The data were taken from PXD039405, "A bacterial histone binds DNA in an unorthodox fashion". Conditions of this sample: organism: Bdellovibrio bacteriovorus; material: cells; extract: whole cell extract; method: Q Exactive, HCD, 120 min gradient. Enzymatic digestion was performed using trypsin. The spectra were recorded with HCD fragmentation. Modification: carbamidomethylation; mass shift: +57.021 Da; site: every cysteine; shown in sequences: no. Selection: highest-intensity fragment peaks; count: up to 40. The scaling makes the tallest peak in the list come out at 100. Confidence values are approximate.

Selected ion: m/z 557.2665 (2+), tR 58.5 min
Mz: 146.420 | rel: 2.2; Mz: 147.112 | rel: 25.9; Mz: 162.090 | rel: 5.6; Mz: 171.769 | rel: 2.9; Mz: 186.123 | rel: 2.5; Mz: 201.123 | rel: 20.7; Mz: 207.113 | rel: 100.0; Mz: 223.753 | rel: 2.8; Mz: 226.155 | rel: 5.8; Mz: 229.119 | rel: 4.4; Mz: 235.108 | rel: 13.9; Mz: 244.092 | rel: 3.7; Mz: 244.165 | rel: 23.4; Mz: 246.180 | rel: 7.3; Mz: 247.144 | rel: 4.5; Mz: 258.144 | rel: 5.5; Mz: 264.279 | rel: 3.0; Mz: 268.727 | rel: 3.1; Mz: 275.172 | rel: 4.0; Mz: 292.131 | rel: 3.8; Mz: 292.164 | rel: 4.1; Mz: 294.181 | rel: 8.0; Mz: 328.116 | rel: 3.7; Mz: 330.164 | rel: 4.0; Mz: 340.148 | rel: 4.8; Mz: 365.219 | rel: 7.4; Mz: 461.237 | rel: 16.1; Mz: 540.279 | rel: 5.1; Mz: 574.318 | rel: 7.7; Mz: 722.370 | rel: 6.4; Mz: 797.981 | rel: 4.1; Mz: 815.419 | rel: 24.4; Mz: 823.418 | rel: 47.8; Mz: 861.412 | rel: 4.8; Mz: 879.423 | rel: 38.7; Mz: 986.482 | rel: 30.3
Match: SFGTM[+15.9949]IGEQK (almost certain)
Modified residues: oxidation on M5
Formula: C47H76N12O17S
Calculated monoisotopic mass: 1112.5172 Da
Error: +1.1 ppm
Bond coverage: 6 of 9
Marked peaks: 147.112 is y1 | 275.172 is y2 | 461.237 is y4 | 574.318 is y5 | 879.423 is y8 | 235.108 is b2 | 292.131 is b3 | 258.144 is y2-NH3 | 861.412 is y8-H2O | 207.113 is a2
Probable second peptide in the scan: KYTVEEAFK (2+, m/z 557.79): 292.164 is b2 | 294.181 is y2 | 365.219 is y3 | 722.370 is y6 | 823.418 is y7 | 986.482 is y8